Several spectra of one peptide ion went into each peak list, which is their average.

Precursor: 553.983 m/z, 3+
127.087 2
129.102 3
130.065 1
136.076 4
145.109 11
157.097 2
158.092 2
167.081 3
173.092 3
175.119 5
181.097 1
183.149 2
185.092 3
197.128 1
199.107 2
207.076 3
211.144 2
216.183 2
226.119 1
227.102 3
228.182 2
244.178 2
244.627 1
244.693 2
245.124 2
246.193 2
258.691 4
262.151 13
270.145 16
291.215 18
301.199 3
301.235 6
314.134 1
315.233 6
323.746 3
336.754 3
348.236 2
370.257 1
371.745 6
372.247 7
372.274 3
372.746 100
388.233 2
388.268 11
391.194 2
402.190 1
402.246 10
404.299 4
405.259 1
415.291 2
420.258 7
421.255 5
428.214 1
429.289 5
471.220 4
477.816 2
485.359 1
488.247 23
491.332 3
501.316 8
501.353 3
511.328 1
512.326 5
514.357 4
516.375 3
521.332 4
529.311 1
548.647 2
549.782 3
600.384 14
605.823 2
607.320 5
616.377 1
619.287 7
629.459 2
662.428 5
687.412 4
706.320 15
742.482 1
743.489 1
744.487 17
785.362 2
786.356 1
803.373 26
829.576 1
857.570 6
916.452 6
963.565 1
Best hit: (+144.10)-VK(+144.10)LDIPSMPESR
Certainty: 99%
Modifications: an iTRAQ 4-plex tag on the N-terminus and an iTRAQ 4-plex tag on K2 | Explained intensity: 61% | Order taken from the database: none
Fragment annotation:
- 175.119: y1
- 262.151: y2
- 391.194: y3
- 488.247: y4
- 244.627: y4²⁺
- 619.287: y5
- 706.320: y6
- 803.373: y7
- 402.190: y7²⁺
- 916.452: y8
- 244.178: b1
- 516.375: b2
- 258.691: b2²⁺
- 629.459: b3
- 315.233: b3²⁺
- 744.487: b4
- 372.746: b4²⁺
- 857.570: b5
- 429.289: b5²⁺
- 477.816: b6²⁺
- 521.332: b7²⁺
- 158.092: y1-NH3
- 245.124: y2-NH3
- 471.220: y4-NH3
- 785.362: y7-H2O
- 512.326: b7-H2O²⁺
- 216.183: a1
- 829.576: a5
- 157.097: PS-CO internal
- 167.081: PS-H2O internal
- 183.149: IP-CO internal
- 185.092: PS internal
- 199.107: PE-CO internal
- 211.144: IP internal
- 227.102: PE internal
- 314.134: PES internal
- 501.316: K(+144.10)LD internal
- 145.109: intact tag
- 786.356: y7-H2O iso1

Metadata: The origin of the sample is Plasmodium falciparum. How were the ions fragmented? By HCD.